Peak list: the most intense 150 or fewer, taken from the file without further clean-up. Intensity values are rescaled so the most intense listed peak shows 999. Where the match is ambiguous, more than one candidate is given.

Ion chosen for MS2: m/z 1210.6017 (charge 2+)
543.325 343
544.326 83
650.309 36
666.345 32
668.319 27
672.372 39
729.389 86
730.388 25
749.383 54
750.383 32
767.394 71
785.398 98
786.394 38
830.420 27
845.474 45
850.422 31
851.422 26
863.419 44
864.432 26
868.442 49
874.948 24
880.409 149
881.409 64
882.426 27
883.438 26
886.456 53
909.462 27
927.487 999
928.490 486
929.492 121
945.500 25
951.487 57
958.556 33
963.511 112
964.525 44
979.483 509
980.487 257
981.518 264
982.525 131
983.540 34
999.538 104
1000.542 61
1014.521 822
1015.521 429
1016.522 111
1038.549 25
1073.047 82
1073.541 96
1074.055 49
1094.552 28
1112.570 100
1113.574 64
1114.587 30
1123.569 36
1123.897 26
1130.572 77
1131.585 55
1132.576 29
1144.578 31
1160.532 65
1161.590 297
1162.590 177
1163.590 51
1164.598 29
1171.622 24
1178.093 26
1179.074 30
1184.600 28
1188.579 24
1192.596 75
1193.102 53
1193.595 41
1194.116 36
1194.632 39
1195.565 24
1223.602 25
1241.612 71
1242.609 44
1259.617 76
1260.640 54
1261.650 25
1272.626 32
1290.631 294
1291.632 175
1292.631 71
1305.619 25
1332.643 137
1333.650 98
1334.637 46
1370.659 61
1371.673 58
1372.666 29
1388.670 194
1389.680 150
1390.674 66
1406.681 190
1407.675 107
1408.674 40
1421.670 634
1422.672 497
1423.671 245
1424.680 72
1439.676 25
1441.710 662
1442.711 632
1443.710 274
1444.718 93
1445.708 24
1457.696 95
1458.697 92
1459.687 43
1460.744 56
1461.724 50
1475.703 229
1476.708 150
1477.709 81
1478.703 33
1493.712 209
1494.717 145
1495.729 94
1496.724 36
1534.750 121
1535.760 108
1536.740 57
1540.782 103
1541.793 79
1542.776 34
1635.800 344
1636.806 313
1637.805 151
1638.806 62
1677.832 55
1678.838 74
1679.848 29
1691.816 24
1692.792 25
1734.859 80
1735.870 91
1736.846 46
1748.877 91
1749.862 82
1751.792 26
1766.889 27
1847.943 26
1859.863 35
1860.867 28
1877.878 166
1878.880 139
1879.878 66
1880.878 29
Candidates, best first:
1. TSSPEALVTIMEFSPTGEPTGLR, probability 99%
Mods: none; Elemental formula: C105H170N26O37S; Theoretical neutral mass: 2419.1941 Da; Share of listed intensity explained: 66%
Ion assignments:
  543.325 y5
  672.372 y6
  729.389 y7
  927.487 y9
  1014.521 y10
  1161.590 y11
  1290.631 y12
  1421.670 y13
  1534.750 y14
  1635.800 y15
  1734.859 y16
  1847.943 y17
  1073.047 y20²⁺
  785.398 b8
  886.456 b9
  999.538 b10
  1130.572 b11
  1259.617 b12
  1406.681 b13
  1493.712 b14
  1691.816 b16
  1877.878 b18
  1272.626 y12-H2O
  951.487 y18-NH3²⁺
  668.319 b7-H2O
  767.394 b8-H2O
  868.442 b9-H2O
  981.518 b10-H2O
  1112.570 b11-H2O
  1241.612 b12-H2O
  1388.670 b13-H2O
  1475.703 b14-H2O
  1859.863 b18-H2O
  544.326 y5 isotope
  730.388 y7 isotope
  786.394 b8 isotope
  928.490 y9 isotope
  929.492 y9 2nd isotope
  982.525 b10-H2O isotope
  1000.542 b10 isotope
  1015.521 y10 isotope
  1016.522 y10 2nd isotope
  1073.541 y20²⁺ isotope
  1113.574 b11-H2O isotope
  1114.587 b11-H2O 2nd isotope
  1131.585 b11 isotope
  1162.590 y11 isotope
  1163.590 y11 2nd isotope
  1164.598 y11 3rd isotope
  1242.609 b12-H2O isotope
  1291.632 y12 isotope
  1292.631 y12 2nd isotope
  1389.680 b13-H2O isotope
  1390.674 b13-H2O 2nd isotope
  1407.675 b13 isotope
  1408.674 b13 2nd isotope
  1422.672 y13 isotope
  1423.671 y13 2nd isotope
  1424.680 y13 3rd isotope
  1476.708 b14-H2O isotope
  1477.709 b14-H2O 2nd isotope
  1478.703 b14-H2O 3rd isotope
  1494.717 b14 isotope
  1495.729 b14 2nd isotope
  1496.724 b14 3rd isotope
  1535.760 y14 isotope
  1636.806 y15 isotope
  1637.805 y15 2nd isotope
  1638.806 y15 3rd isotope
  1735.870 y16 isotope
  1860.867 b18-H2O isotope
  1878.880 b18 isotope
  1879.878 b18 2nd isotope
  1880.878 b18 3rd isotope

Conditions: Sample details: organism: acid mine drainage microbial community; material: biofilm; time: time point 0; setting: laboratory bioreactor, 40 °C, aerobic. Enzyme used for proteolysis: trypsin. Fragmentation: CID; instrument: LTQ Orbitrap Velos.